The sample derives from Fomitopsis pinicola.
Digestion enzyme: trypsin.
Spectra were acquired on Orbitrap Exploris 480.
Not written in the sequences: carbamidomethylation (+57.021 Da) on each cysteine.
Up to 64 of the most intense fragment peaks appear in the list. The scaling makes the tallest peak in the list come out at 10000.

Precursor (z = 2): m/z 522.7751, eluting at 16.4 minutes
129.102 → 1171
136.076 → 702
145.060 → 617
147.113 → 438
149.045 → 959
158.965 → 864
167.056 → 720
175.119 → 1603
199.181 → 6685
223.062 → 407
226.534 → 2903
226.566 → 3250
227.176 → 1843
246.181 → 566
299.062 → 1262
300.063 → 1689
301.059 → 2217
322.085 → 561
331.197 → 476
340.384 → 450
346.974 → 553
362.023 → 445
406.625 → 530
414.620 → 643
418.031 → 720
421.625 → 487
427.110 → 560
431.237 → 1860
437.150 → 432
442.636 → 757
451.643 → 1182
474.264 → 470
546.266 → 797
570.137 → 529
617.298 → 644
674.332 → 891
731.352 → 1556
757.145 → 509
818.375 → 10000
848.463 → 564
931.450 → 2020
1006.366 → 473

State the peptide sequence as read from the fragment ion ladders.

The neutral mass of the precursor (m/z 522.7751, 2+) is 1043.536 Da.

Stepping through the y ions from the C-terminus, beginning from water plus a proton (19.018):
y1 175.119: +156.101 = R
y? 431.237: +256.118 = perhaps Q + Q
y? 546.266: +115.029 = D
y? 617.298: +71.032 = A
y? 674.332: +57.034 = G
y? 731.352: +57.020 = G
y? 818.375: +87.023 = S
y? 931.450: +113.075 = L/I
Spacing between the final y ion and MH+: 113.09 = L/I

These singly charged ions give only part of the sequence: LLSGGAD<256.118>R. L stands for leucine or isoleucine, which have the same mass.

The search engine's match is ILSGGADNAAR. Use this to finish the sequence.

256.118: NAA, 256.117 by calculation
The whole peptide comes to 1043.536 Da, against 1043.536 measured.

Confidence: high
Ion assignments:
145.060	int(SG)
175.119	y1
199.181	a2
227.176	b2
431.237	y4
546.266	y5
617.298	y6
674.332	y7
731.352	y8
818.375	y9
931.450	y10